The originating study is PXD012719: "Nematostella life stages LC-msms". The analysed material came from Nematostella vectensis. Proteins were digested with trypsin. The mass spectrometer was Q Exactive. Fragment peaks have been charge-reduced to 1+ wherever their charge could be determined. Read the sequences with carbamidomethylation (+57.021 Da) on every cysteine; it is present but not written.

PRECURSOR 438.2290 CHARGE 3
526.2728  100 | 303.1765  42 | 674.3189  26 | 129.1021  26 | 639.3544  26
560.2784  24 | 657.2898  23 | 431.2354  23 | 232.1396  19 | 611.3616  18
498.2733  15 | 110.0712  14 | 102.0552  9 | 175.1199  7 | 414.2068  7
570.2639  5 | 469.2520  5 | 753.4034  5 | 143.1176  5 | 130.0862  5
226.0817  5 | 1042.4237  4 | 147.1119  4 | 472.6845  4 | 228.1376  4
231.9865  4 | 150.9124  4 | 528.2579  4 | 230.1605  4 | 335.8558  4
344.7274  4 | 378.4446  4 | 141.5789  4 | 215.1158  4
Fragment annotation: 175.12 = y(1)+, 232.14 = y(2)+, 303.18 = y(3)+, 431.24 = y(4)+, 560.28 = y(5)+, 674.32 = y(6)+, 528.26 = y(11)++, 469.25 = b(5)+, 526.27 = b(6)+, 639.35 = b(7)+, 753.40 = b(8)+, 215.12 = y(2)-NH3+, 414.21 = y(4)-NH3+, 657.29 = y(6)-NH3+, 230.16 = a(2)+, 611.36 = a(7)+, 102.06 = imm E
Leading candidate: RTPGGGLNEQAGR
Match confidence: 99%
Formula: C52H89N21O19
Error: +0.6 ppm
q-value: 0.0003
Protein's organism: Nematostella vectensis